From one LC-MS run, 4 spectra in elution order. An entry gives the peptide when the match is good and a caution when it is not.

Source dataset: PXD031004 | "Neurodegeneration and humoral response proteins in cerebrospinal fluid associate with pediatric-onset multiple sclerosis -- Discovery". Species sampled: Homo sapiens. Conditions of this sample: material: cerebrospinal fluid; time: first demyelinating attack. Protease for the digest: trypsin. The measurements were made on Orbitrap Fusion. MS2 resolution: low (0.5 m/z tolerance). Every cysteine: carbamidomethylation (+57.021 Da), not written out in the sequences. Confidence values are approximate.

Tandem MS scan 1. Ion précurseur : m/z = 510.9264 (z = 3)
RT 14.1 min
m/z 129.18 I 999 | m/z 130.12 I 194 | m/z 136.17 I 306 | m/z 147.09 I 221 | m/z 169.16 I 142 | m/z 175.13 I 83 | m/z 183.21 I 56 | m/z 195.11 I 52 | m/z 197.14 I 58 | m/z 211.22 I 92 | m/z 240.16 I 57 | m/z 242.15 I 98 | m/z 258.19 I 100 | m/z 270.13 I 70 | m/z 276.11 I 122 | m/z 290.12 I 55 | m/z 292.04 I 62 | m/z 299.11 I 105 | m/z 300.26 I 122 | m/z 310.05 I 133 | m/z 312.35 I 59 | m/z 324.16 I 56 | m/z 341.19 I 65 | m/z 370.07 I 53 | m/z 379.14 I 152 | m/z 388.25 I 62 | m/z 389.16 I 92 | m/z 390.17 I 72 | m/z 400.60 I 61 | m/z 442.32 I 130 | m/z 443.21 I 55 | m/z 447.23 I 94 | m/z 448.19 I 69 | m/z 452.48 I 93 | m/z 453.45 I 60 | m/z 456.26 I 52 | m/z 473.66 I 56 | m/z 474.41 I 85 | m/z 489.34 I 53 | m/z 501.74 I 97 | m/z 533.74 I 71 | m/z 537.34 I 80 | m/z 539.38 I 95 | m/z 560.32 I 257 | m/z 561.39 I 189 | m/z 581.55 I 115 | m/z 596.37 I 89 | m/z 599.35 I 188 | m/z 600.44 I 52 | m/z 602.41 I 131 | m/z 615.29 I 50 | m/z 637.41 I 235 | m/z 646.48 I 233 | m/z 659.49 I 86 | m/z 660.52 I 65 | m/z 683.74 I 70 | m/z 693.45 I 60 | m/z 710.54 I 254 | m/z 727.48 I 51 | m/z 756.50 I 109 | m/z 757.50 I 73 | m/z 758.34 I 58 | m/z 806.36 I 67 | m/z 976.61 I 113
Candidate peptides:
1. AADPTAPGSDSAVTLR at M+2	0.80
Peak annotations: y1 175.13; y3^2 195.11; b3-18 240.16; b3 258.19; y2-18 270.13; b8^2 341.19; y3 389.16; b10^2 442.32; b5 456.26; y10^2 501.74; y11^2 537.34; a7 596.37; y6 646.48

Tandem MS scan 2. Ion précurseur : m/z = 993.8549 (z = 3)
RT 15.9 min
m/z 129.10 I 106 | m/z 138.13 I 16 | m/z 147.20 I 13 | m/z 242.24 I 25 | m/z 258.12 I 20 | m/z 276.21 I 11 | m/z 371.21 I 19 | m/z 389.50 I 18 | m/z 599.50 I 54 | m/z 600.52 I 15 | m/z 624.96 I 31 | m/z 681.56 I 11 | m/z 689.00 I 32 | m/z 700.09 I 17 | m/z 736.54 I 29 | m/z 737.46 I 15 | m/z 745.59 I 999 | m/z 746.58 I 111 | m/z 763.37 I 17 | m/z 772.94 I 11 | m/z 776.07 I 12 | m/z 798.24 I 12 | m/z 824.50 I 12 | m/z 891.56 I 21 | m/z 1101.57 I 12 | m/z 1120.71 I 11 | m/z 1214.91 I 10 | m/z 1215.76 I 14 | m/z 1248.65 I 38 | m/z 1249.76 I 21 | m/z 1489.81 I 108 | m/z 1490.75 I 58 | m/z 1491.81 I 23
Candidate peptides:
1. QQ(deam)GDHVARILELEDDIQTISEKVLTK	0.35
2. Q(deam)QGDHVARILELEDDIQTISEKVLTK	0.25
Peak annotations under the best match: y1-18 129.10; b2 258.12; b11^2 624.96; y13-18^2 736.54; y13^2 745.59; b11 1248.65; b11 M+1 1249.76; y13 1489.81; b13 1490.75; b13 M+1 1491.81

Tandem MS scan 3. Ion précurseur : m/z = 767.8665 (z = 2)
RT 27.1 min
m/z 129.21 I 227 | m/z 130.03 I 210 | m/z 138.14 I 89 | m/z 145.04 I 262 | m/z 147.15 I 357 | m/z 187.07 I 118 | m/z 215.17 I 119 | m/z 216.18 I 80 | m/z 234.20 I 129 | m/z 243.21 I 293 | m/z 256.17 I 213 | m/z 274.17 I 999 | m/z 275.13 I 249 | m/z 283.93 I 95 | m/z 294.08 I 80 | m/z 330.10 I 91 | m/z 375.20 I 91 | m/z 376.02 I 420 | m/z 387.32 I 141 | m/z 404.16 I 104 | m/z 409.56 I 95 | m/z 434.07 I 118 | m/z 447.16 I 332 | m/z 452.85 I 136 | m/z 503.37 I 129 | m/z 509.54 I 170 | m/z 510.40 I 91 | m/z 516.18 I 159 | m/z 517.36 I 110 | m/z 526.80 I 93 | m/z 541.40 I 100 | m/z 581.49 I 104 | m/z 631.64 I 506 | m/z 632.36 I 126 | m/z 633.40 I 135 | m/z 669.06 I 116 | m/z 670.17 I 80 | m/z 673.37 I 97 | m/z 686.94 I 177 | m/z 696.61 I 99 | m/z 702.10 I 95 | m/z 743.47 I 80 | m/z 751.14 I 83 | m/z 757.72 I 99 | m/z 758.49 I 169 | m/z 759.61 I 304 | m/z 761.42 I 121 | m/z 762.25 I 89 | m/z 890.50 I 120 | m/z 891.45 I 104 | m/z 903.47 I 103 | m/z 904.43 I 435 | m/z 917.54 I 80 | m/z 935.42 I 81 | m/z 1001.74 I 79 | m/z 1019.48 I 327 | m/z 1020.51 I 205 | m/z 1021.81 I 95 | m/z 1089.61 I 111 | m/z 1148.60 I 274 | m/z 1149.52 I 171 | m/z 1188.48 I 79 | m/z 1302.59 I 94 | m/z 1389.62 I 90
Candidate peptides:
1. SGELEQ(deam)EEERLSK	0.98
Peak annotations: y1-18 129.21; b2 145.04; y1 147.15; y2 234.20; b3-18 256.17; b3 274.17; b4 387.32; y4 503.37; b5 516.18; y10^2 631.64; y5 632.36; y6-18 743.47; y6 761.42; y7 890.50; b8 903.47; y8 1019.48; y8 M+1 1020.51; y9 1148.60; y9 M+1 1149.52; b10 1188.48

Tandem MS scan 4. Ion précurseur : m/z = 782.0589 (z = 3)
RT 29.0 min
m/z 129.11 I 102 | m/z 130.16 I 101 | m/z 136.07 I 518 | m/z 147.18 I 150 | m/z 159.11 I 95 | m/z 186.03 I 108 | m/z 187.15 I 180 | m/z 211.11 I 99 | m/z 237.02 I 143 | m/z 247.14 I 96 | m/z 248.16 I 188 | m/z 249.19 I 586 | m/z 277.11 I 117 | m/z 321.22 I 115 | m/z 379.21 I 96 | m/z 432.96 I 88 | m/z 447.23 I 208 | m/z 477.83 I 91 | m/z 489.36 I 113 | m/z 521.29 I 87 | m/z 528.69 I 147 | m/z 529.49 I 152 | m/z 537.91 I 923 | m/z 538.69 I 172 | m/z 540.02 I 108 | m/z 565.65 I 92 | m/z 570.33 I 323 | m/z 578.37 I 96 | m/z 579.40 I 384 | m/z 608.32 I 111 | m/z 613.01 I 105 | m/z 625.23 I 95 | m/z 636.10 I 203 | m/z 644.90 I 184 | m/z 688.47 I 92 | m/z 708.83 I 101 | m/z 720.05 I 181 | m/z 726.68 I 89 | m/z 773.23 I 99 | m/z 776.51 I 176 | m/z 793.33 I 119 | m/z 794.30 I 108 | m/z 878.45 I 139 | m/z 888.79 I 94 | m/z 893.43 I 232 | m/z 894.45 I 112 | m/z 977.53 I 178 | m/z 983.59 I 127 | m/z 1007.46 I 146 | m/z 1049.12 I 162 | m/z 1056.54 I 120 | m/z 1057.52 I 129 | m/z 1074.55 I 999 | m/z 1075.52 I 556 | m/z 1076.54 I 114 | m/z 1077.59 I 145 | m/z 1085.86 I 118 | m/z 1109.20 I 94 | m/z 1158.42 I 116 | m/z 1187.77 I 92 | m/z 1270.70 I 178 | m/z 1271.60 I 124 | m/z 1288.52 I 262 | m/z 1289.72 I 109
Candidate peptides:
1. GQPREPQ(deam)VYTLPPSREEMTK	0.50
2. GQ(deam)PREPQVYTLPPSREEMTK	0.45
Peak annotations under the best match: y1-18 129.11; imm Y 136.07; y1 147.18; b2 186.03; y2 248.16; y3 379.21; b8^2 447.23; y8^2 489.36; y9^2 537.91; b15^3 or b10-18^2 570.33; b10^2 579.40; y11^2 644.90; y12^2 726.68; y6 793.33; b8 893.43; b8 M+1 894.45; y8 977.53; b17^2 983.59; b18^2 1049.12; b9 1056.54; y9-17 1057.52; y9 1074.55; y9 M+1 1075.52; y10 1187.77; b11 1270.70; b11 M+1 1271.60